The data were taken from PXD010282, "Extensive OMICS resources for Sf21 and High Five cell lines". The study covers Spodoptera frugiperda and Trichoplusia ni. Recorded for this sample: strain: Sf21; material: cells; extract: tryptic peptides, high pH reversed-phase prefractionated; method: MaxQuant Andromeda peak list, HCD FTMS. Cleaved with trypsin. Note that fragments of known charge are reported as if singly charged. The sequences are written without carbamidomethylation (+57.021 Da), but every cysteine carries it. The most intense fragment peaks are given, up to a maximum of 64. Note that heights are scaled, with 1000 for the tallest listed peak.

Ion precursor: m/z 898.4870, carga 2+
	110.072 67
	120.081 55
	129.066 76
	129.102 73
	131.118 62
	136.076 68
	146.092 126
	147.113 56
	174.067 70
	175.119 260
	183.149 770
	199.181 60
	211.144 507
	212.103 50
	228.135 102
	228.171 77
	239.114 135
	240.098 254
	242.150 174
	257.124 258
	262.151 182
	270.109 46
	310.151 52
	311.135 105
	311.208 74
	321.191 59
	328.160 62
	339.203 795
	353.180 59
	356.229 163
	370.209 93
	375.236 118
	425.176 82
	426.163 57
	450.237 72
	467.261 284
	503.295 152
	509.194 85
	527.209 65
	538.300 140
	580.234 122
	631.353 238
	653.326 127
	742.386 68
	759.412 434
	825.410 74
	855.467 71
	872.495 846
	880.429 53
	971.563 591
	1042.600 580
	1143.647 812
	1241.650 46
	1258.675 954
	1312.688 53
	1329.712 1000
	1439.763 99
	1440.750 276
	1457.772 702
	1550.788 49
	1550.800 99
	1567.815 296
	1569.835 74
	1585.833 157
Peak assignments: 175.119 (y1), 262.151 (y2), 375.236 (y3), 503.295 (y4), 631.353 (y5), 759.412 (y6), 872.495 (y7), 971.563 (y8), 1042.600 (y9), 1143.647 (y10), 1258.675 (y11), 1329.712 (y12), 1457.772 (y13), 1585.833 (y14), 211.144 (b2), 339.203 (b3), 467.261 (b4), 538.300 (b5), 653.326 (b6), 825.410 (b8), 742.386 (y6-NH3), 855.467 (y7-NH3), 1241.650 (y11-NH3), 1312.688 (y12-NH3), 1439.763 (y13-H2O), 1440.750 (y13-NH3), 1567.815 (y14-H2O), 321.191 (b3-H2O), 450.237 (b4-NH3), 183.149 (a2), 311.208 (a3), 242.150 (internal LQ), 257.124 (internal QQ), 328.160 (internal QQA), 370.209 (internal LQQ)
Ranked matches: {"PLQQADTAVLQQQLSR": 0.99}
PTMs: none; Chemical formula: C76H130N24O26; Precursor error: +0.4 ppm; Explained intensity: 82%; Bonds covered: 14 of 15; Source protein: Uncharacterized protein LOC118280712 isoform X2 (LOC118280712, A0A9R0DXS0); Taxon: Spodoptera frugiperda; Neutral mass: 1794.959 Da; Order not shown by the fragments: P1-L2